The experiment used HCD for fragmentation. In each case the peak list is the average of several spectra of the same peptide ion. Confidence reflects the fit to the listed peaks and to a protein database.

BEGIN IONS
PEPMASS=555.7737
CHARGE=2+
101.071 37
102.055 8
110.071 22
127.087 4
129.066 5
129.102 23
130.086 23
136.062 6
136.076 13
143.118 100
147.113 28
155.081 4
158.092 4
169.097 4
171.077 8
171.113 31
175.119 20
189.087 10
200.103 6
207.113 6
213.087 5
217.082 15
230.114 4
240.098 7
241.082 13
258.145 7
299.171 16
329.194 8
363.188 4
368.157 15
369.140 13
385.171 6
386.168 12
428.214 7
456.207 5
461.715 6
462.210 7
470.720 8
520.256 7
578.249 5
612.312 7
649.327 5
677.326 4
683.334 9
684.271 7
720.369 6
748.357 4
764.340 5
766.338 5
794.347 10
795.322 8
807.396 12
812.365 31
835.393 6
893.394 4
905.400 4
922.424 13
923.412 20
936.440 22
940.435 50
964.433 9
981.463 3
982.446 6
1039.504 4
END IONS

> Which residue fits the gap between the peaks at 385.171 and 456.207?
A difference of 71.036 is observed; it matches alanine (A), residue mass 71.037.

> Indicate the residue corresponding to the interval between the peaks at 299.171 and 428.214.
With a residue mass of 129.043, glutamate (E) matches the gap of 129.043.

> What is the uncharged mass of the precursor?
Subtract 1.00728 from the m/z and multiply the result by 2: 1109.533 Da.

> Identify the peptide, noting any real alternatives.
AVQEQVASEK plus a sodium ion in place of a proton (+21.982 Da), site not determined
How sure: very strong, 99%

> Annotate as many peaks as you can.
143.118 = a2 | 940.435 = y8 | 101.071 = imm(Q) | 171.113 = b2 | 147.113 = y1 | 130.086 = y1-NH3 | 129.102 = y1-H2O | 936.440 = a9 | 923.412 = y8-NH3 | 299.171 = b3 | 368.157 = int. QEQ-H2O | 922.424 = y8-H2O | 386.168 = int. QEQ | 683.334 = y6 | 964.433 = b9 | 102.055 = imm(E) | 470.720 = y8 2+ | 520.256 = y9 2+ | 258.145 = int. VAS | 462.210 = y8-NH3 2+ | 428.214 = b4 | 461.715 = y8-H2O 2+ | 385.171 = y3 | 456.207 = y4 | 1039.504 = y9